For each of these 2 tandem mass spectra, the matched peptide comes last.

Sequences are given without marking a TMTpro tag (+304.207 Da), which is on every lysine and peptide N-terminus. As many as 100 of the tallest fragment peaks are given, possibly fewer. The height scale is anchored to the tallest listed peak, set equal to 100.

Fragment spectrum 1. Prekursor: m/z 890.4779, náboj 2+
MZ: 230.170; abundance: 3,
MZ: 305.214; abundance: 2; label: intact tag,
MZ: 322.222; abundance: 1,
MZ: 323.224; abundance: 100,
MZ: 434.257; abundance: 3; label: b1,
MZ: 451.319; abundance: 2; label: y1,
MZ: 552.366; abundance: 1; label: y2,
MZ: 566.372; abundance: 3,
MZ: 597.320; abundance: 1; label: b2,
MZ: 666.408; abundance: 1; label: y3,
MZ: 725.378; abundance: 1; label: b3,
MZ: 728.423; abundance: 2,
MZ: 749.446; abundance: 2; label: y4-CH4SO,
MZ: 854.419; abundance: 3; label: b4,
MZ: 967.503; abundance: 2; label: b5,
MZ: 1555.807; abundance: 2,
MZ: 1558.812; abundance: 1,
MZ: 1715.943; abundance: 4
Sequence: EYQELM[Oxidation]NTK
Posterior probability: 90%

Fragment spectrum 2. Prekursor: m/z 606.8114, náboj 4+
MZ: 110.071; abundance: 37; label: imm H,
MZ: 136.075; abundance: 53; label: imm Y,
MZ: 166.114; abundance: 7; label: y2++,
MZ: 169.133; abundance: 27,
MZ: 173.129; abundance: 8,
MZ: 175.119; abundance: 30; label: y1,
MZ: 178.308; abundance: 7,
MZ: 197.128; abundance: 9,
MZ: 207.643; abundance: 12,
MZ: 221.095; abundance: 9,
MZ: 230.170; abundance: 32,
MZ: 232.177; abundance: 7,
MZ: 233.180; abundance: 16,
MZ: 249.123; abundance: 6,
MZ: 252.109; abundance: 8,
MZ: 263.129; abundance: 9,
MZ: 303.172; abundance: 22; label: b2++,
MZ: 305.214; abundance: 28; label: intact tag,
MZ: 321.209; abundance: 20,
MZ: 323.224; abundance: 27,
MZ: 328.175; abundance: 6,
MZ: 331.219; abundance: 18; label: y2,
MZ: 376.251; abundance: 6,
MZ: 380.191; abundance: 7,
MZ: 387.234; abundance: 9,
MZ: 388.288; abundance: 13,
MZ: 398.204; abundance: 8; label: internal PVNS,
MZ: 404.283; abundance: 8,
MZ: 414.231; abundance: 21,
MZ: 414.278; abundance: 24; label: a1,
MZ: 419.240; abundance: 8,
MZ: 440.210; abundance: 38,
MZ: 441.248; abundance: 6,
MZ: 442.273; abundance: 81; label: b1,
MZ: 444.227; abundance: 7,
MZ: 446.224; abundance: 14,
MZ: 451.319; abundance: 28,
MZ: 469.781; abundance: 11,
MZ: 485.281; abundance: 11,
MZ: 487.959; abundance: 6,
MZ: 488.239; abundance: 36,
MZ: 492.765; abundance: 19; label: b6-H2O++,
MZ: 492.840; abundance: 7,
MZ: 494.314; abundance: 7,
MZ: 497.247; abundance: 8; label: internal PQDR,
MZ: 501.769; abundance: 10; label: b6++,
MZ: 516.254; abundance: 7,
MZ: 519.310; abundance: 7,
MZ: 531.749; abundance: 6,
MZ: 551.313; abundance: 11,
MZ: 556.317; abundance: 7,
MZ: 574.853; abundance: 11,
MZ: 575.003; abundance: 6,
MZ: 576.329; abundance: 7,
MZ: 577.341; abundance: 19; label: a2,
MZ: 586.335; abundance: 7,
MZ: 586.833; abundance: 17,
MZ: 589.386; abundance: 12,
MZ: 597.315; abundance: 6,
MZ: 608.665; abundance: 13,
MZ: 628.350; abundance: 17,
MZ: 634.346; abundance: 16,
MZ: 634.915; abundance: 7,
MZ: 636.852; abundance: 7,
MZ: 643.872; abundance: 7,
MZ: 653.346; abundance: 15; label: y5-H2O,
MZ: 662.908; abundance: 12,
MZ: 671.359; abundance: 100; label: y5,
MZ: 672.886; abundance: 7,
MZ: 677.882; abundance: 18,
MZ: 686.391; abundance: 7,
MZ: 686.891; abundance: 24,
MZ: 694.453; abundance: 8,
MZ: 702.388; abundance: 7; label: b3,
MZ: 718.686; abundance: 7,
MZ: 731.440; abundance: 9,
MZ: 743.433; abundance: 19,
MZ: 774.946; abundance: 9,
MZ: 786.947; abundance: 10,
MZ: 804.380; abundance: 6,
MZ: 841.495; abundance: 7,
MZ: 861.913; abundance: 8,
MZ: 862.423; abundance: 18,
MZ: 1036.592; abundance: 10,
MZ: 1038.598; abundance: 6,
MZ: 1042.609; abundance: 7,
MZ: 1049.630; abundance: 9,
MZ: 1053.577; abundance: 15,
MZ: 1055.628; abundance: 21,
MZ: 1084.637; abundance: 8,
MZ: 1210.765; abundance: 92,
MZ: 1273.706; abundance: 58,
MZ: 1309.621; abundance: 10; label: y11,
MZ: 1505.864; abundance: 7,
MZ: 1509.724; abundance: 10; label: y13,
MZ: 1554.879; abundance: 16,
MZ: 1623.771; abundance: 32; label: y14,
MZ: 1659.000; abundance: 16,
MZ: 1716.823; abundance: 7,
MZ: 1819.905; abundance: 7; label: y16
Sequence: HYPVNSITFSSTDPQDRR
Posterior probability: 99%

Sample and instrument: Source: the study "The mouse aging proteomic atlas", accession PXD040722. This one is from Mus musculus. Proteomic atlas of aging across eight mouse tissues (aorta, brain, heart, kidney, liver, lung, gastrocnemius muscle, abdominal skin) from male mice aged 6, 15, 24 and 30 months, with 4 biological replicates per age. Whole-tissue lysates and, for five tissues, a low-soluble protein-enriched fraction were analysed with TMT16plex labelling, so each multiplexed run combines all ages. Recorded for this sample: strain: C57BL/6J; genotype: wild type; mixed in run: ages 6, 15, 24 and 30 months. The proteins were cleaved with trypsin. The mass spectrometer was Orbitrap Fusion Lumos.